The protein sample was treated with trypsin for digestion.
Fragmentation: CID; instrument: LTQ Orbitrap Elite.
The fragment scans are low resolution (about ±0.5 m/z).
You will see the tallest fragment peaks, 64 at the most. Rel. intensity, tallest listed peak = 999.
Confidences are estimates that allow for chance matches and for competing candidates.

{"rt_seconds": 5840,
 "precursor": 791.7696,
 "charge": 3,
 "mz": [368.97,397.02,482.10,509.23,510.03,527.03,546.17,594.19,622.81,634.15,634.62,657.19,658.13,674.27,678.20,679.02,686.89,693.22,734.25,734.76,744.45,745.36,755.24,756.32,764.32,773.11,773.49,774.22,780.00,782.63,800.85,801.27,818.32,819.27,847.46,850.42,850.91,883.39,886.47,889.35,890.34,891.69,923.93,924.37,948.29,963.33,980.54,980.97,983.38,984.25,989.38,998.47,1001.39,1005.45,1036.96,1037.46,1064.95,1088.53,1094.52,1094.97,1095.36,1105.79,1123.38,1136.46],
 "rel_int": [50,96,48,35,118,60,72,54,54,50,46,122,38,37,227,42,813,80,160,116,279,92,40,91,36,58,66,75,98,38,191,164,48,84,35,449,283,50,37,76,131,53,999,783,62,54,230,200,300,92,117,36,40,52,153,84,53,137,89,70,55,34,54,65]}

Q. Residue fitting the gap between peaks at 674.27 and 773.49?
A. gap=99.22; residue=valine (V); residue mass=99.07

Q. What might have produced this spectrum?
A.
#1 QGDLLFVIDQRPFVTALNQAK - 0.99

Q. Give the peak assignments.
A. 509.23 b5-H2O, 622.81 y11^2, 674.27 b6, 686.89 y12^2, 744.45 y13^2, 756.32 b7-NH3 or b13-H2O^2, 773.49 b7, 800.85 y14^2, 850.42 y15^2, 886.47 b8, 923.93 y16^2, 980.54 y17^2, 983.38 b9-H2O, 984.25 b9-H2O 13C, 1001.39 b9, 1036.96 y18^2, 1088.53 y10, 1094.52 y19^2, 1123.38 y20^2